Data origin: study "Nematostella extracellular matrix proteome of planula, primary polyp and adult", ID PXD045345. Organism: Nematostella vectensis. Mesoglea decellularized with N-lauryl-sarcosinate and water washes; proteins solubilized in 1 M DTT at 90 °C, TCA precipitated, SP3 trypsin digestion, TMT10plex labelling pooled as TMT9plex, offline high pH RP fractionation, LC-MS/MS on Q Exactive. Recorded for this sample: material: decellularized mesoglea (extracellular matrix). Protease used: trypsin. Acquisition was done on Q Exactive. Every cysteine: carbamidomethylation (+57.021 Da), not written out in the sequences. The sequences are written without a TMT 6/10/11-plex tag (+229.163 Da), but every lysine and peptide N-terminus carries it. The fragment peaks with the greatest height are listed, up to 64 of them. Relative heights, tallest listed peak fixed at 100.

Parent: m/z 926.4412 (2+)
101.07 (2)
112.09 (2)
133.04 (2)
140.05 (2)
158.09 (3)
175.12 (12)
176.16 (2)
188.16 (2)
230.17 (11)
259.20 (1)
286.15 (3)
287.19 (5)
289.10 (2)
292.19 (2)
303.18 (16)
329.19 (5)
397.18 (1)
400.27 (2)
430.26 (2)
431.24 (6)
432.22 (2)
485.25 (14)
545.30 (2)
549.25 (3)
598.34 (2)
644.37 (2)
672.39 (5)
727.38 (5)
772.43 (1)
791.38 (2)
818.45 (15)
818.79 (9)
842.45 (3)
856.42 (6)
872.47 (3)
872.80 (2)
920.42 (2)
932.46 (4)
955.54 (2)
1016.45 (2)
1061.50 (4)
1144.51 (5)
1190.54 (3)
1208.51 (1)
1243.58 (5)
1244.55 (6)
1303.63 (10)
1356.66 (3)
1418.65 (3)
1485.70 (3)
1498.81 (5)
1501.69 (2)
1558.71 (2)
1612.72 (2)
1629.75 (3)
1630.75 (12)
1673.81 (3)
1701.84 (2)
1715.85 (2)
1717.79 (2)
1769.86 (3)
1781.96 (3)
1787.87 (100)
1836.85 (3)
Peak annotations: 175.12 y_1 | 303.18 y_2 | 432.22 y_3 | 545.30 y_4 | 644.37 y_5 | 772.43 y_6 | 932.46 y_7 | 1061.50 y_8 | 1190.54 y_9 | 1303.63 y_10 | 1418.65 y_11 | 287.19 b_1 | 549.25 b_3 | 791.38 b_5 | 920.42 b_6 | 1208.51 b_8 | 158.09 y_1-NH3 | 286.15 y_2-NH3 | 1501.69 y_12-CH4SO | 485.25 b_3-CH4SO | 598.34 b_4-CH4SO | 727.38 b_5-CH4SO | 856.42 b_6-CH4SO | 1016.45 b_7-CH4SO | 1144.51 b_8-CH4SO | 1243.58 b_9-CH4SO | 1356.66 b_10-CH4SO | 1485.70 b_11-CH4SO | 259.20 a_1 | 101.07 Q immonium | 112.09 R-NH3 immonium | 133.04 C(cam) immonium | 230.17 cleaved tag
Rank 1: GM[Oxidation]DLEECQVIEQR
Confidence: 99%
PTMs: oxidation on M2 | Elemental formula: C72[13C]4H127N20[15N]O28S2 | Calculated monoisotopic mass: 1850.8705 Da | Share of listed intensity explained: 40% | Source protein: Spectrin beta chain (NEMVEDRAFT_v1g165235, A7S1C0) | Location: 854-866 | Species: Nematostella vectensis